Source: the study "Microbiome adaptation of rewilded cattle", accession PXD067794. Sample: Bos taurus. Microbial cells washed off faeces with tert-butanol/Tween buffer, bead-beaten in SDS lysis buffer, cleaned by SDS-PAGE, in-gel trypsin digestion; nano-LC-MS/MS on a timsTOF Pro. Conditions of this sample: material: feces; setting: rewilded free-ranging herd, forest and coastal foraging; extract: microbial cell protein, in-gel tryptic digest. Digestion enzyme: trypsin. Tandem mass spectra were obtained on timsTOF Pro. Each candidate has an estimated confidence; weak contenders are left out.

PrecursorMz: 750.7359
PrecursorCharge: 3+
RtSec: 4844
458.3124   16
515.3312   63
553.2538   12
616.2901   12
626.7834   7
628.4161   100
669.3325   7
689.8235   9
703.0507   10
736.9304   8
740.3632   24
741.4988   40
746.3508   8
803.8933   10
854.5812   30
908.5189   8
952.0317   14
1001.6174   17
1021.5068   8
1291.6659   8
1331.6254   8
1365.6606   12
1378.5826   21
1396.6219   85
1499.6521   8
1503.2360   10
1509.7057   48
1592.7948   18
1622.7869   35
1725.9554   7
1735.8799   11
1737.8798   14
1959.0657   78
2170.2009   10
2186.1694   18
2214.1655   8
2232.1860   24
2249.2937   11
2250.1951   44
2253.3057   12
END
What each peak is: 458.3124 -> y4; 515.3312 -> y5; 628.4161 -> y6; 741.4988 -> y7; 854.5812 -> y8; 1001.6174 -> y9; 736.9304 -> y13++; 1959.0657 -> y18; 1396.6219 -> b13; 1509.7057 -> b14; 1622.7869 -> b15; 1735.8799 -> b16; 616.2901 -> b12-H2O++; 746.3508 -> b14-H2O++; 2250.1951 -> p
Peptide call: GSFGSNDIRESVM[Oxidation]IIIGALVR [probable, 90%]
Calculated monoisotopic mass: 2249.1838 Da
Share of listed intensity explained: 67%
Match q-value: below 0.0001
Measured neutral mass: 2249.186 Da